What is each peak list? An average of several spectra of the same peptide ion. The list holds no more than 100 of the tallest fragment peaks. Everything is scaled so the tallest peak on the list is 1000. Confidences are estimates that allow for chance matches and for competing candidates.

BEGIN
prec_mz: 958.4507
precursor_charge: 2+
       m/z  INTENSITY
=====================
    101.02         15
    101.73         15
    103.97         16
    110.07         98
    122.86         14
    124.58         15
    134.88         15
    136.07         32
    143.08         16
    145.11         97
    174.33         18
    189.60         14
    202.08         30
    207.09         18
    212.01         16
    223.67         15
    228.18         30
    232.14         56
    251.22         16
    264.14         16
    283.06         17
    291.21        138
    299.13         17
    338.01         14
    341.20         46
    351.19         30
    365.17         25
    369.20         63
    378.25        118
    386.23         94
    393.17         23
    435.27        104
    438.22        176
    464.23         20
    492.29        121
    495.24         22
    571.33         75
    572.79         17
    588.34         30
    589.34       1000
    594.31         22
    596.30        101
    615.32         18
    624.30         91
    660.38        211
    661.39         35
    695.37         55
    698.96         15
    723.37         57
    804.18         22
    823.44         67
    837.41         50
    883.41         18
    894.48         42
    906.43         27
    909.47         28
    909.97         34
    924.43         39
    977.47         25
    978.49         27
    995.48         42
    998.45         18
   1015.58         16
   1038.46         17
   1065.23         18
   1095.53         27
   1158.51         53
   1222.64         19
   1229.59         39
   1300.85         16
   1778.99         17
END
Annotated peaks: 291.21 y1 +K(+144.10); 378.25 y2 +S; 435.27 y3 +G; 492.29 y4 +G; 589.34 y5 +P; 660.38 y6 +A; 823.44 y7 +Y; 894.48 y8 +A; 232.14 b1 +(+144.10)-S; 369.20 b2 +H; 571.33 y5-H2O; 351.19 b2-H2O; 438.22 b3-H3PO4; 624.30 b4-H3PO4; 723.37 b5-H3PO4; 837.41 b6-H3PO4; 924.43 b7-H3PO4; 995.48 b8-H3PO4; 1229.59 b10-H3PO4; 341.20 a2; 909.47 prec-H3PO4^2; 202.08 int(NS); 299.13 int(PGGS); 393.17 int(SAYA); 110.07 imm H; 136.07 imm Y; 145.11 whole tag; 661.39 y6 isotope; 909.97 prec-H3PO4^2 isotope
Interpretation: (+144.10)-SHS(+79.97)WVNSAYAPGGSK(+144.10) (almost certain)
Modifications: an iTRAQ 4-plex tag on the N-terminus, phosphorylation on S3 and an iTRAQ 4-plex tag on K15
Formula: C76[13C]6H123N22[15N]2O27P
Source protein: Dedicator of cytokinesis protein 6 (Dock6, Q8VDR9)
Taxon: Mus musculus

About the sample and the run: The material is from Mus musculus. Ions fragmented via HCD.